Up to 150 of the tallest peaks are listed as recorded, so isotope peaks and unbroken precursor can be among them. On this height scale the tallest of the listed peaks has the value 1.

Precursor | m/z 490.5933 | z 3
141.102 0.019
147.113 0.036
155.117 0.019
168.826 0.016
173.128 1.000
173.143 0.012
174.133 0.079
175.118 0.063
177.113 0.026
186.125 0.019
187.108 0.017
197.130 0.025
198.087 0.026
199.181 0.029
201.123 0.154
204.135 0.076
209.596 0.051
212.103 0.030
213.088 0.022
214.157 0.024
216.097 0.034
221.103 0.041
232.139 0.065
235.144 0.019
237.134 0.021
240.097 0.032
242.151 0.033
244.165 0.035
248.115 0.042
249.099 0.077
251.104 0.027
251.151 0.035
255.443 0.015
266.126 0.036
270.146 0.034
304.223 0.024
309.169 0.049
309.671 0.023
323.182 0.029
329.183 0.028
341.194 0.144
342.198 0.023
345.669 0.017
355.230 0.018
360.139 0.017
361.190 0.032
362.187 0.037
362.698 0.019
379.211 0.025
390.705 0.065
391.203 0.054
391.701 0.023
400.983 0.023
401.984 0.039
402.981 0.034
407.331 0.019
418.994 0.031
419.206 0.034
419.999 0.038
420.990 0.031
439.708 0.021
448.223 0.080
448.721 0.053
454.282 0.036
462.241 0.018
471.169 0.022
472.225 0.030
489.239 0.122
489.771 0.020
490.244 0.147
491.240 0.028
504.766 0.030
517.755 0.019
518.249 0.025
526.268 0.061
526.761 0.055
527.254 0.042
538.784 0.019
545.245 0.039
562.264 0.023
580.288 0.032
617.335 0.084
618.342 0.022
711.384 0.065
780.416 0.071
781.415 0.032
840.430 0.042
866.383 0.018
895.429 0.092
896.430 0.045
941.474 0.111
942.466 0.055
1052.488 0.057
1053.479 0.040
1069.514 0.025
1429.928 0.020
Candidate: SISIQTEEQIHGK, almost certain
Modified residues: none
Chemical formula: C62H104N18O23
Monoisotopic mass: 1468.7522 Da
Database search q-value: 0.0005
Protein match: Semenogelin-2 (SEMG2, Q02383)
Position in protein: 373-385
Protein's organism: Homo sapiens
Observed mass: 1468.758 Da
Residues the ladder does not order: S1-I2, S3-I4, E8-Q9
Matched peaks:
173.128 → a2
201.123 → b2
341.194 → y3
941.474 → y8
174.133 → a2 isotope
204.135 → y2
711.384 → y6
526.268 → y9-H2O++
1052.488 → y9-NH3
526.761 → y9-NH3++
840.430 → y7
147.113 → y1
454.282 → y4
251.151 → internal-IH
270.146 → b3-H2O
242.151 → internal-IQ
323.182 → y3-H2O
329.183 → internal-SIQ
379.211 → internal-QIH
1069.514 → y9
214.157 → internal-IQ-CO
342.198 → y3 isotope
186.125 → y2-H2O
462.241 → y8-H2O++
187.108 → y2-NH3

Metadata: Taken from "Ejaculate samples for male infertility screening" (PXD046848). The sample was prepared from Homo sapiens. The study compares the proteome of whole ejaculate with the proteomes of seminal plasma and spermatozoa separated from the same ejaculate. The aim is to judge whether ejaculate can serve as a simple specimen for protein markers of male fertility. Semen came from three healthy normozoospermic fertile donors; each fraction was measured by label-free shotgun proteomics with technical replicate injections. Experimental condition: material: whole ejaculate; clinical group: healthy normozoospermic fertile. Proteins were subjected to digestion with trypsin. Measurements were performed with Q Exactive HF as the instrument.